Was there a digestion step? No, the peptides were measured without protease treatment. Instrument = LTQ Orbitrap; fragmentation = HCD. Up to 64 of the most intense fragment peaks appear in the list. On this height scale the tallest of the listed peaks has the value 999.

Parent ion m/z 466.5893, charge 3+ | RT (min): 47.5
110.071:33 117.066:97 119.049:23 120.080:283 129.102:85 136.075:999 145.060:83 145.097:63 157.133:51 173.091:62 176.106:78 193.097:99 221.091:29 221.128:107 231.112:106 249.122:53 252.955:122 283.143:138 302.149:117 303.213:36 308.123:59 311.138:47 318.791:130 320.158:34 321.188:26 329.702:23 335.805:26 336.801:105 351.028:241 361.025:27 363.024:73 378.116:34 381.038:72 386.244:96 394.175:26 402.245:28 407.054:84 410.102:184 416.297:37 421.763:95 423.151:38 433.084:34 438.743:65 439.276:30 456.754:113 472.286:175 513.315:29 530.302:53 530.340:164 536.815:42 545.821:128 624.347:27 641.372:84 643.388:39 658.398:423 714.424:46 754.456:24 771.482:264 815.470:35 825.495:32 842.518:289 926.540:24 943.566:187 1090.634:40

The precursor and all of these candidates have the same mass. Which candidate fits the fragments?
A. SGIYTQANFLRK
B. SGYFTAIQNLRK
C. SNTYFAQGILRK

B
Compare the matched b and y ions: 3 for A, 15 for B and 2 for C.

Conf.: 99%
Fragment ions: 117.066 a2, 120.080 imm(F), 129.102 y1-H2O, 136.075 imm(Y), 145.060 b2, 145.097 internal-TA-CO, 173.091 internal-TA, 193.097 internal-GY-CO, 221.091 internal-GY, 221.128 internal-FT-CO, 231.112 internal-FT-H2O, 249.122 internal-FT, 283.143 internal-YF-CO, 302.149 internal-FTA-H2O, 303.213 y2, 308.123 b3, 311.138 internal-YF, 320.158 internal-FTA, 321.188 y5-NH3++, 329.702 y5++, 386.244 y6++, 416.297 y3, 421.763 y7++, 472.286 y8++, 513.315 y4-NH3, 530.340 y4, 536.815 y9-H2O++, 545.821 y9++, 641.372 y5-NH3, 658.398 y5, 754.456 y6-NH3, 771.482 y6, 825.495 y7-NH3, 842.518 y7, 926.540 y8-NH3, 943.566 y8, 1090.634 y9